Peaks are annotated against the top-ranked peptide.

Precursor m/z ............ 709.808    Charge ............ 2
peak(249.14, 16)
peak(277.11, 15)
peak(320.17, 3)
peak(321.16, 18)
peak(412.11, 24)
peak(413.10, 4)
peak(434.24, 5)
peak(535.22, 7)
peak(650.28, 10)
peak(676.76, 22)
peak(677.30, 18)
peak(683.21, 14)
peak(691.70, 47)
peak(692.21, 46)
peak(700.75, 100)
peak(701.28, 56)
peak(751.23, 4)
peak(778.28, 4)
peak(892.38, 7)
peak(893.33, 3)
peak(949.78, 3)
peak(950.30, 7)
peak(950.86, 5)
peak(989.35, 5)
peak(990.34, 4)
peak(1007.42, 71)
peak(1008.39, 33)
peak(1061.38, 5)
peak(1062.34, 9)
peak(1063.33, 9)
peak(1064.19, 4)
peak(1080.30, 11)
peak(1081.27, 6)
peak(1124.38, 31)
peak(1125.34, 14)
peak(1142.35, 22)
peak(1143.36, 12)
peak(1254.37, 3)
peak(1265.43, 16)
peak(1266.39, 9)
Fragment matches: a2 (249.14), b2 (277.11), y3 (321.16), b3 (412.11), b3 13C (413.10), y4 (434.24), y5 (535.22), y6 (650.28), precursor-18^2 (700.75), b6-18 (751.23), y7 (778.28), y8 (892.38), y8 13C (893.33), y9-18 (989.35), y9 (1007.42), y9 13C (1008.39), b9-18 (1080.30), b9-18 13C (1081.27), y10 (1142.35), y10 13C (1143.36), b11-18 (1254.37)
Plausible peptides:
#1 YIC[+31.9898]DNQDTISSK - 40%
Observed mass: 1417.601 Da

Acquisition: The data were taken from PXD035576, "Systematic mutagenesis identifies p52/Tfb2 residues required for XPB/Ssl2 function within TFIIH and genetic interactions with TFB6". Material from Saccharomyces cerevisiae was analysed. Sample details: material: Rad3-protein A immunoprecipitate (TFIIH) from whole-cell extract; medium: CSM minus leucine; extract: IgG pull-down, TEV elution, trypsin digest. enzyme=trypsin. MS instrument: Orbitrap Eclipse. The fragment scans are low resolution (about ±0.5 m/z).